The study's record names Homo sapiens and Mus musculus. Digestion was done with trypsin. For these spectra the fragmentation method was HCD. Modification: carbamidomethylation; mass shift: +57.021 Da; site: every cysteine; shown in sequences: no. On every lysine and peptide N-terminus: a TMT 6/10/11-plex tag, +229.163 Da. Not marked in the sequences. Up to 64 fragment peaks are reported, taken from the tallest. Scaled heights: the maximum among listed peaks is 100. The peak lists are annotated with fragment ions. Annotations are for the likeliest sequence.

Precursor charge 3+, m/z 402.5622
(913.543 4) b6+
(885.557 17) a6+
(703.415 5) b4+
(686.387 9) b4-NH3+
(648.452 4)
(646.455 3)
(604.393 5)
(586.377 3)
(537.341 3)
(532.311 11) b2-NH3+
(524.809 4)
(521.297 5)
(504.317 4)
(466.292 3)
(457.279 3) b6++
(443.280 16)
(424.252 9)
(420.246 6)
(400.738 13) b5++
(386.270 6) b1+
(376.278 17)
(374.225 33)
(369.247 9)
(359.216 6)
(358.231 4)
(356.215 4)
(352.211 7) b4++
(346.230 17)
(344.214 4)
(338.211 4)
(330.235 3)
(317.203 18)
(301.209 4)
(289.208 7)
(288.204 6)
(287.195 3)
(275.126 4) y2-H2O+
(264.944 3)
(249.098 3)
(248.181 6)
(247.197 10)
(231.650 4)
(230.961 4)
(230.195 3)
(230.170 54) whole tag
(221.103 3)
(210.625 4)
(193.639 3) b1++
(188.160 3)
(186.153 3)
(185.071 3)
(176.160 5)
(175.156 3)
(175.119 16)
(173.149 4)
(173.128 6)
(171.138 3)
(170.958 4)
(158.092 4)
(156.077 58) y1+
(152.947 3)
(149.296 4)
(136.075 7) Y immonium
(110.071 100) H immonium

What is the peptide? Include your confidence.
1. RYPGPLHH (strong)

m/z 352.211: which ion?
The peak at m/z 352.211 belongs to b4++, i.e. the first 4 residues (RYPG), charge 2+.

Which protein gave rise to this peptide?
ELAV-like protein 4 (ELAVL4, P26378, Homo sapiens), residues 237 to 244; number of other genes with the same peptide: 1.